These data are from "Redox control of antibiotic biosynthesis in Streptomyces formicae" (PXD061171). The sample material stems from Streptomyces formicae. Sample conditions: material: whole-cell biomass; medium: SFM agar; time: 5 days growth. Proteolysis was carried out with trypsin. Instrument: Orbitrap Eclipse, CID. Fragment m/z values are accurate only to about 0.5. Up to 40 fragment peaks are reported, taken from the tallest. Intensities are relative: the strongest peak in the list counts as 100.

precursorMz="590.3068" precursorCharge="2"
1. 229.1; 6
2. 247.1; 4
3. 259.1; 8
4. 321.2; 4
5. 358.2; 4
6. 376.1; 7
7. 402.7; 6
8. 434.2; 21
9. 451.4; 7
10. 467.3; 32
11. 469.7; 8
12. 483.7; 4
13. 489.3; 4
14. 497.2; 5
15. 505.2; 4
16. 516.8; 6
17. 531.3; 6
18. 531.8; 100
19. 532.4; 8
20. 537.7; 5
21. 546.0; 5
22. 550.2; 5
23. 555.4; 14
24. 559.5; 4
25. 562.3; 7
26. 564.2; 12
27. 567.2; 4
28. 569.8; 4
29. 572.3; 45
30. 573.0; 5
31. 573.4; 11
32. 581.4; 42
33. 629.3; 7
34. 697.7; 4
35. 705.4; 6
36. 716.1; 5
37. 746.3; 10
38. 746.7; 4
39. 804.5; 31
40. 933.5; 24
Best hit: (+304.21)-EPSSVEEV
Confidence in the match: 99%
Modifications: a TMTpro tag on the N-terminus | Error: -0.1 ppm | Matched intensity: 34% | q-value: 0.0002 | Source protein: DNA-directed RNA polymerase subunit beta (rpoB, A0A291QE99) | Protein positions: 1154-1161 | Order taken from the database: E7-V8
Peak assignments: 229.1 (y2-H2O), 247.1 (y2), 358.2 (y3-H2O), 376.1 (y3), 434.2 (b1), 531.3 (b2), 562.3 (y5), 581.4 (precursor-H2O 2+), 705.4 (b4), 746.3 (y7), 804.5 (b5), 933.5 (b6)